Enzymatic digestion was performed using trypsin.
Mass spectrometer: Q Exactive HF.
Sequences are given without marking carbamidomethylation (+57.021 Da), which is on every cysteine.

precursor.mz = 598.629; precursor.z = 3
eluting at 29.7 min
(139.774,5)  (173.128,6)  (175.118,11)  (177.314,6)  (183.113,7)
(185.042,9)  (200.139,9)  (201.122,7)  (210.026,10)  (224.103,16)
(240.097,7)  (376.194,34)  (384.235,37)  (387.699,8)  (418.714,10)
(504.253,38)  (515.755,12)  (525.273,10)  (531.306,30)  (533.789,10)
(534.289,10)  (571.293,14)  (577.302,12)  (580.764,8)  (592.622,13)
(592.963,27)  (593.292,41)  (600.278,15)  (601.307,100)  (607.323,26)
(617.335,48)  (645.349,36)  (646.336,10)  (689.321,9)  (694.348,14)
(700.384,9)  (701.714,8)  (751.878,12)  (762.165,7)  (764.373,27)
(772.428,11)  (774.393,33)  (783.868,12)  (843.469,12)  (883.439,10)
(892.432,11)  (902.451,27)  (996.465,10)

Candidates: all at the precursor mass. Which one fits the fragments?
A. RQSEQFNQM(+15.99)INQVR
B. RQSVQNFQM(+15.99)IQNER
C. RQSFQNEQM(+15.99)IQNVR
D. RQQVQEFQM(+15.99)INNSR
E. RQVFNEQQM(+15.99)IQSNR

Option E. Matched b and y ions by option: 1 for A, 1 for B, 1 for C, 2 for D and 13 for E.

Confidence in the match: very high
Identified fragments: y1+ at 175.118 | y3+ at 376.194 | y4+ at 504.253 | y5+ at 617.335 | y6+ at 764.373 | y7+ at 892.432 | b3+ at 384.235 | b4+ at 531.306 | b5+ at 645.349 | b6+ at 774.393 | b6++ at 387.699 | b7+ at 902.451 | b8++ at 515.755 | b9-NH3++ at 580.764 | p-H2O+++ at 592.622 | p-NH3+++ at 592.963 | p-NH3+++ M+1 at 593.292